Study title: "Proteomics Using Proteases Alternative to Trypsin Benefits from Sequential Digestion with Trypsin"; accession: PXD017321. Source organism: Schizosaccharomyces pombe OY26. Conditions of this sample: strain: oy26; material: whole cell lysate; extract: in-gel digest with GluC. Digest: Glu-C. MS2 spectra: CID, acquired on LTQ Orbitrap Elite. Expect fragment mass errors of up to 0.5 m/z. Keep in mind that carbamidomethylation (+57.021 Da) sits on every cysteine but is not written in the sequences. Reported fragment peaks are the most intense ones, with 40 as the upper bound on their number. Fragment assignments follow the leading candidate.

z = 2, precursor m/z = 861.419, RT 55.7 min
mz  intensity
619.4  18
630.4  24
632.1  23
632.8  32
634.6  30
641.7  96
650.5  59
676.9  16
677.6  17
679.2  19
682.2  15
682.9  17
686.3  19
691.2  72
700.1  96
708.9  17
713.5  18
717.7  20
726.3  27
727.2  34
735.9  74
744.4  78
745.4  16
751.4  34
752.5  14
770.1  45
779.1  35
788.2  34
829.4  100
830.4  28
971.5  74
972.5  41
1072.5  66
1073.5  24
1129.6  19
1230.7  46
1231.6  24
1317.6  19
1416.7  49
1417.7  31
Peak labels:
b6: 630.4
y7 or b13-H2O^2: 650.5
b14^2: 708.9
b7-H2O: 726.3
b7: 744.4
b7 isotope: 745.4
y8: 751.4
y8 isotope: 752.5
b9: 971.5
b9 isotope: 972.5
b10: 1072.5
b10 isotope: 1073.5
b11: 1129.6
b12: 1230.7
b13: 1317.6
b14: 1416.7
b14 isotope: 1417.7
Best candidate: LASSDRNINTGTSVASE
Assignment confidence: 99%
Competing matches: none found
Modified residues: none
Chemical formula: C68H116N22O30
Calculated mass: 1720.8228 Da
Intensity explained: 42%
Taxon: Schizosaccharomyces pombe
Order not shown by the fragments: L1-R6, I8-N9, A15-E17